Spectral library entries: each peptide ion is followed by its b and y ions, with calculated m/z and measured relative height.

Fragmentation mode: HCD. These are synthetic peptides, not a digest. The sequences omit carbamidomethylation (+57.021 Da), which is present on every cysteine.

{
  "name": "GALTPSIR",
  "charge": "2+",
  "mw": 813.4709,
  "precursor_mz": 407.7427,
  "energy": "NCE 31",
  "mz_values": [129.0659, 175.1190, 236.6475, 242.1499, 287.1714, 288.2030, 343.1976, 375.2350, 472.2878, 573.3355, 686.4196],
  "intensity_values": [0.06, 0.10, 0.20, 0.13, 0.02, 0.02, 0.07, 0.08, 1.00, 0.36, 0.13],
  "annotation": ["b2", "y1", "y4(2+)", "b3", "y5(2+)", "y2", "b4", "y3", "y4", "y5", "y6"]
}

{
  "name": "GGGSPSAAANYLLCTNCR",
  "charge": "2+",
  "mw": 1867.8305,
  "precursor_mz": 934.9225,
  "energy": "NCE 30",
  "mz_values": [175.1190, 259.1037, 335.1496, 443.1885, 449.1925, 514.2256, 550.2402, 585.2627, 656.2998, 710.2709, 770.3428, 805.8743, 823.3549, 936.4390, 1099.5023, 1159.5742, 1213.5453, 1284.5824, 1355.6195, 1426.6566, 1513.6886, 1610.7413],
  "intensity_values": [0.08, 0.16, 0.06, 0.06, 0.20, 0.09, 0.40, 0.18, 0.08, 0.81, 0.07, 0.97, 0.90, 0.73, 0.71, 0.05, 0.91, 1.00, 0.86, 0.27, 0.20, 0.20],
  "annotation": ["y1", "b4", "y2", "b6", "y3", "b7", "y4", "b8", "b9", "y5", "b10", "y14(2+)", "y6", "y7", "y8", "b13", "y9", "y10", "y11", "y12", "y13", "y14"]
}

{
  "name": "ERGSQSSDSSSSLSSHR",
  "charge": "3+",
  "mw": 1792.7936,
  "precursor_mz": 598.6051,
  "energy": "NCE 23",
  "mz_values": [175.1190, 343.6826, 387.1987, 399.2099, 424.1807, 430.7147, 467.6967, 474.2307, 486.2419, 511.2127, 531.7441, 558.2631, 575.2602, 654.7867, 686.3580, 773.3900, 810.3483, 847.3541, 860.4221, 947.4541, 1021.4181, 1108.4502, 1195.4822],
  "intensity_values": [0.10, 0.13, 0.33, 0.43, 0.17, 0.41, 0.16, 0.37, 1.00, 0.11, 0.12, 0.13, 0.11, 0.17, 0.65, 0.68, 0.13, 0.49, 0.18, 0.12, 0.11, 0.15, 0.09],
  "annotation": ["y1", "y6(2+)", "y7(2+)", "y3", "b8(2+)", "y8(2+)", "b9(2+)", "y9(2+)", "y4", "b10(2+)", "y10(2+)", "b5", "y11(2+)", "b13(2+)", "y6", "y7", "b16(2+)", "b8", "y8", "y9", "b10", "b11", "b12"]
}

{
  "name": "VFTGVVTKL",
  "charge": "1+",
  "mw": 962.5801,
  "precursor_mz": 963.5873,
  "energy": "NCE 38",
  "mz_values": [247.1441, 260.1969, 348.1918, 361.2445, 405.2133, 460.3130, 504.2816],
  "intensity_values": [0.80, 0.52, 0.26, 0.31, 1.00, 0.16, 0.35],
  "annotation": ["b2", "y2", "b3", "y3", "b4", "y4", "b5"]
}

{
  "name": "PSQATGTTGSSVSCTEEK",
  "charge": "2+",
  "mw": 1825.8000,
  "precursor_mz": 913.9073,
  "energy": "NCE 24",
  "mz_values": [147.1128, 185.0921, 276.1554, 313.1506, 384.1878, 405.1980, 485.2354, 506.2457, 542.2569, 643.3046, 666.2763, 744.3522, 753.3083, 757.8356, 821.8649, 852.3768, 888.4058, 939.4088, 1026.4408, 1074.5062, 1083.4623, 1184.5100, 1285.5576, 1342.5791, 1443.6268, 1514.6639],
  "intensity_values": [0.25, 0.12, 0.32, 0.64, 0.92, 0.18, 0.57, 0.24, 0.25, 0.13, 0.20, 0.23, 0.96, 0.19, 0.48, 0.33, 0.15, 0.40, 0.23, 0.16, 0.87, 0.76, 0.29, 1.00, 0.73, 0.40],
  "annotation": ["y1", "b2", "y2", "b3", "b4", "y3", "b5", "y4", "b6", "b7", "y5", "b8", "y6", "y15(2+)", "y16(2+)", "y7", "b10", "y8", "y9", "b12", "y10", "y11", "y12", "y13", "y14", "y15"]
}

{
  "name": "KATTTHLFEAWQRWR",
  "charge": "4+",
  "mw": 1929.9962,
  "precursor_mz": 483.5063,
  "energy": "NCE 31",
  "mz_values": [175.1190, 200.1394, 301.1870, 320.6743, 323.1826, 361.1983, 377.2163, 402.2347, 416.2223, 450.7505, 451.7408, 476.9143, 503.2824, 510.5969, 515.2719, 516.2621, 524.2757, 544.2794, 550.7904, 577.9620, 589.7963, 601.6411, 640.3413, 646.3384, 714.8678, 765.3917, 815.9155, 866.4393, 902.4744],
  "intensity_values": [0.19, 0.02, 0.01, 0.15, 0.01, 0.03, 0.03, 0.01, 0.02, 0.01, 0.22, 0.24, 0.06, 0.11, 0.02, 0.22, 0.02, 0.12, 0.02, 0.32, 1.00, 0.49, 0.09, 0.73, 0.19, 0.13, 0.12, 0.02, 0.01],
  "annotation": ["y1", "b2", "b3", "b6(2+)", "y4(2+)", "y2", "b7(2+)", "b4", "y5(2+)", "b8(2+)", "y6(2+)", "y10(3+)", "b5", "y11(3+)", "b9(2+)", "y7(2+)", "b13(3+)", "y12(3+)", "b10(2+)", "y13(3+)", "y8(2+)", "y14(3+)", "b6", "y9(2+)", "y10(2+)", "y11(2+)", "y12(2+)", "y13(2+)", "y6"]
}

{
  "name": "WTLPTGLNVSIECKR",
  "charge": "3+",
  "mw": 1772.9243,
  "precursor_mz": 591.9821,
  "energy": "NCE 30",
  "mz_values": [175.1190, 288.1343, 396.7053, 463.2446, 503.2609, 559.8030, 588.3137, 592.2872, 599.3188, 638.8375, 656.3402, 687.3639, 705.3712, 743.9059, 792.4033, 891.4717, 1005.5146, 1175.6201, 1276.6678, 1373.7206],
  "intensity_values": [0.09, 0.10, 0.01, 0.05, 0.02, 0.05, 0.14, 0.42, 0.04, 0.14, 0.04, 1.00, 0.10, 0.26, 0.21, 0.07, 0.14, 0.05, 0.04, 0.01],
  "annotation": ["y1", "b2", "y6(2+)", "y3", "y8(2+)", "y9(2+)", "y10(2+)", "y4", "b5", "y11(2+)", "b6", "y12(2+)", "y5", "y13(2+)", "y6", "y7", "y8", "y10", "y11", "y12"]
}

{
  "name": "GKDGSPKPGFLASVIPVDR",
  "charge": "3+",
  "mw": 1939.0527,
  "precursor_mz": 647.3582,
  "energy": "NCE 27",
  "mz_values": [175.1190, 186.1237, 243.6372, 301.1506, 445.2041, 486.2671, 542.7929, 578.3115, 599.3511, 621.8275, 671.3617, 698.4196, 727.9037, 748.4352, 785.4516, 820.4620, 856.4887, 877.9754],
  "intensity_values": [0.16, 0.29, 0.11, 0.09, 0.14, 1.00, 0.18, 0.33, 0.50, 0.29, 0.33, 0.20, 0.31, 0.19, 0.42, 0.24, 0.33, 0.63],
  "annotation": ["y1", "b2", "y4(2+)", "b3", "b5", "y4", "b11(2+)", "b12(2+)", "y5", "b13(2+)", "b14(2+)", "y6", "b15(2+)", "y14(2+)", "y7", "y16(2+)", "y8", "y17(2+)"]
}

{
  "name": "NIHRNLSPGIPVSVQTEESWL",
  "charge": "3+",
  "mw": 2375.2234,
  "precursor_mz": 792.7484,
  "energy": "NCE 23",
  "mz_values": [132.1019, 228.1343, 318.1812, 365.1932, 374.7143, 405.2133, 418.2303, 495.2674, 534.2559, 551.8094, 600.3358, 649.8701, 663.2985, 693.3860, 742.9202, 748.4213, 806.9495, 835.4533, 857.4734, 892.4047, 921.9947, 986.5160, 989.5275, 1030.0320, 1075.0554, 1078.5051, 1102.6116, 1123.0717, 1274.6263, 1298.7328, 1484.8333],
  "intensity_values": [0.15, 0.05, 0.49, 0.05, 0.03, 0.08, 0.14, 0.60, 0.03, 1.00, 0.12, 0.23, 0.03, 0.14, 0.12, 0.15, 0.24, 0.39, 0.18, 0.06, 0.18, 0.24, 0.11, 0.39, 0.03, 0.04, 0.70, 0.04, 0.26, 0.05, 0.03],
  "annotation": ["y1", "b2", "y2", "b3", "b6(2+)", "y3", "b7(2+)", "b9(2+)", "y4", "b10(2+)", "b11(2+)", "b12(2+)", "y5", "b13(2+)", "b14(2+)", "b6", "b15(2+)", "b7", "b16(2+)", "y7", "b17(2+)", "b18(2+)", "b9", "b19(2+)", "y19(2+)", "y9", "b10", "b20(2+)", "y11", "b12", "b14"]
}